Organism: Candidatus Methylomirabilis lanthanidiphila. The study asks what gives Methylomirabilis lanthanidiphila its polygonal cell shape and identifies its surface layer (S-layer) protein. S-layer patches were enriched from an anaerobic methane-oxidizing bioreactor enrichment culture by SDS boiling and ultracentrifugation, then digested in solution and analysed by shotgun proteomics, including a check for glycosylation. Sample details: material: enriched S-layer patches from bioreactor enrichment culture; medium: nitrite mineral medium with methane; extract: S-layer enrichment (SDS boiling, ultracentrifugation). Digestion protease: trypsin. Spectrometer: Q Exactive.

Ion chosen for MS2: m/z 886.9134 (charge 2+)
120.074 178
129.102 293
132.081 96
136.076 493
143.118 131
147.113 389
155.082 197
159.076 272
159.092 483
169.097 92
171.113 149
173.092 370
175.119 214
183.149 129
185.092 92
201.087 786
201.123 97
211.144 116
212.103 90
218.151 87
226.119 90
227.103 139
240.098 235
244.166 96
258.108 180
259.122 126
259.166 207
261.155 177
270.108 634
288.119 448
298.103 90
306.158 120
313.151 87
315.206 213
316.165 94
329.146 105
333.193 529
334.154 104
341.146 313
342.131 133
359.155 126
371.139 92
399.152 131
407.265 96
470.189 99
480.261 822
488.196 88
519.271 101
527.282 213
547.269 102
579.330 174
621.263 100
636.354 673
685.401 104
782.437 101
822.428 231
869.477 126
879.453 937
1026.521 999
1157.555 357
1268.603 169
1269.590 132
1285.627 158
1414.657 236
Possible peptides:
- AESAEQMFGWGVFWK [99%]
Calculated monoisotopic mass: 1771.8028 Da; Precursor mass error: +5.3 ppm; Bond coverage: 13 of 14; Neutral mass: 1771.812 Da
Marked peaks:
y1: 147.11
y2: 333.19
y3: 480.26
y4: 579.33
y5: 636.35
y6: 822.43
y7: 879.45
y8: 1026.52
y9: 1157.56
y10: 1285.63
y11: 1414.66
b2: 201.09
b3: 288.12
b4: 359.16
b5: 488.20
y1-H2O: 129.10
y2-NH3: 316.17
y10-NH3: 1268.60
b3-H2O: 270.11
b4-H2O: 341.15
b5-H2O: 470.19
a2: 173.09
int. SA: 159.08
int. EQ-H2O: 240.10
int. EQ: 258.11
int. FW-CO: 306.16
int. AEQ: 329.15
int. FW: 334.15
imm. W: 159.09